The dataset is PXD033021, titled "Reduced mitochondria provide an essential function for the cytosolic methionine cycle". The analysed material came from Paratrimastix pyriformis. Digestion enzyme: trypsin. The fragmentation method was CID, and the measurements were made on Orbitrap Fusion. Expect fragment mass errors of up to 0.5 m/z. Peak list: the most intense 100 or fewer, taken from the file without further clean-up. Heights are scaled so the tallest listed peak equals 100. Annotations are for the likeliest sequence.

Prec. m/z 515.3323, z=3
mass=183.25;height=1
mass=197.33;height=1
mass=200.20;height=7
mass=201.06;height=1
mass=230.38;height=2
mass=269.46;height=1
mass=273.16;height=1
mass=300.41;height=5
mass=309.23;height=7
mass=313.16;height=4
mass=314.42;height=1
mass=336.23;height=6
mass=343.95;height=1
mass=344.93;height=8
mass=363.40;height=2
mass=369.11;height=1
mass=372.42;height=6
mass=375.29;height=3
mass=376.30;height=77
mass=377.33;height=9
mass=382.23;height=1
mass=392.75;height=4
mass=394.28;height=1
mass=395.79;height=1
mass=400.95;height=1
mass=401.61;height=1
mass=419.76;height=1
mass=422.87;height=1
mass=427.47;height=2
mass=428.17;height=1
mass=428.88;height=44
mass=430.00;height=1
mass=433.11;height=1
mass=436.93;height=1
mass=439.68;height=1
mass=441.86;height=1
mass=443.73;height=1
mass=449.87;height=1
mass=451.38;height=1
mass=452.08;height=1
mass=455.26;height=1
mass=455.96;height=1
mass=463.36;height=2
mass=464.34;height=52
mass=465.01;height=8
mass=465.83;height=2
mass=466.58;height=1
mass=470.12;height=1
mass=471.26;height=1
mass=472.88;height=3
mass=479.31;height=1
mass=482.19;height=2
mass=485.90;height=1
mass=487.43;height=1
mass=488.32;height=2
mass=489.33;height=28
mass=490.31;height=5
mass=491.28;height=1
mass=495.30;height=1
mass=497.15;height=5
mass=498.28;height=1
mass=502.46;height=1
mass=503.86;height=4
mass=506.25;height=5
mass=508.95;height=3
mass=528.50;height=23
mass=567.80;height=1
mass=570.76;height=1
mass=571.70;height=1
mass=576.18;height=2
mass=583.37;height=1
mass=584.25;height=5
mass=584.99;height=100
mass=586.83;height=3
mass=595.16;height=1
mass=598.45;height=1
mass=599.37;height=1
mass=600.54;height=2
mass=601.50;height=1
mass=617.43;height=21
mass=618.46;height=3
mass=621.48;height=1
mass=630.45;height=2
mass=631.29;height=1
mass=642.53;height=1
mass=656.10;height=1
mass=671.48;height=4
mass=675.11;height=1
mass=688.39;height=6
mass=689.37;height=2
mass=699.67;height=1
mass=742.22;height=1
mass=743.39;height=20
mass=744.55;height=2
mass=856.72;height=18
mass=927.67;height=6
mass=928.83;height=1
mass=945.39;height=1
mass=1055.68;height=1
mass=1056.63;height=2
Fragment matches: [(376.30, "y1"), (489.33, "y2"), (617.43, "y3"), (309.23, "y3^2"), (688.39, "y4"), (344.93, "y4^2"), (743.39, "b5"), (372.42, "b5^2"), (856.72, "b6"), (428.88, "b6^2"), (927.67, "b7"), (464.34, "b7^2"), (528.50, "b8^2"), (584.99, "b9^2"), (671.48, "y4-17"), (377.33, "y1 isotope"), (490.31, "y2 isotope"), (618.46, "y3 isotope"), (689.37, "y4 isotope"), (744.55, "b5 isotope"), (928.83, "b7 isotope")]
Call: (+229.16)-ALDTLLAQLK(+229.16), probability 0.99
Mods: a TMT 6/10/11-plex tag on the N-terminus and a TMT 6/10/11-plex tag on K10
Mass error: -0.0 ppm
Share of listed intensity explained: 77%
Bonds covered: 5 of 9
Protein: Flagellar-associated protein (PAPYR_5659, A0ABQ8ULV6)
Species: Paratrimastix pyriformis
Measured neutral mass: 1542.975 Da
Order not shown by the fragments: A1-L5